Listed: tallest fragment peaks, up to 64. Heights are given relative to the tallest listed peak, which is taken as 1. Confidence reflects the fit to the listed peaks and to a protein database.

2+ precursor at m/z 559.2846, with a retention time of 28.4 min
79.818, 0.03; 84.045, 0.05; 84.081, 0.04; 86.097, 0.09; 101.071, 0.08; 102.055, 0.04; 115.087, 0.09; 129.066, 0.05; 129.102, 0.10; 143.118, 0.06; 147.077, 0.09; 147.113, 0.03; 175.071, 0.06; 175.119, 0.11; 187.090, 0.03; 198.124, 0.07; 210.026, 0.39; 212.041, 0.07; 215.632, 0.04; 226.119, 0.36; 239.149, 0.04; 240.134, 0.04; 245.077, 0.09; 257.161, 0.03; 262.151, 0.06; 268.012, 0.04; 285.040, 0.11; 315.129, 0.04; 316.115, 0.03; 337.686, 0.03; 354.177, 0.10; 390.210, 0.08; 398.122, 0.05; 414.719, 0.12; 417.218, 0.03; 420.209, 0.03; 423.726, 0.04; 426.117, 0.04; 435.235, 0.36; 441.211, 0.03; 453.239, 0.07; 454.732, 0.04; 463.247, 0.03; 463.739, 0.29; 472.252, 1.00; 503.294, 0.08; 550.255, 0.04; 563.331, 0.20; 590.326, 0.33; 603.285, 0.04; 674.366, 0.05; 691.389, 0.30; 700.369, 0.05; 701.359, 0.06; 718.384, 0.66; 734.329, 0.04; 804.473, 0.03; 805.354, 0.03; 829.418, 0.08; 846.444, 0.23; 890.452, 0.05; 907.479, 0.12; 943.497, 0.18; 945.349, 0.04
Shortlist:
  SSPQQSLQSR: 0.99
Modified residues: none
Monoisotopic mass: 1116.5523 Da
Precursor error: +2.1 ppm
Intensity explained: 59%
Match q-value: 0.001
Fragment assignments:
y1: 175.119
y2: 262.151
y3: 390.210
y4: 503.294
y5: 590.326
y6: 718.384
y7: 846.444
y7++: 423.726
y8: 943.497
y8++: 472.252
b2: 175.071
y6-H2O: 700.369
y6-NH3: 701.359
y7-NH3: 829.418
y7-H2O++: 414.719
y8-H2O++: 463.247
y8-NH3++: 463.739
a2: 147.077
internal PQ-CO: 198.124
internal PQ: 226.119
internal PQQ: 354.177
internal SPQQ: 441.211
imm(Q-NH3): 84.045
imm(L/I): 86.097
imm(Q): 101.071

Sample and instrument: In terms of species, the sample is from Segatella baroniae B14. Recorded for this sample: strain: B14; material: cells; medium: M2-B. The proteins were cleaved with trypsin. How were the spectra acquired? On Q Exactive HF, using HCD.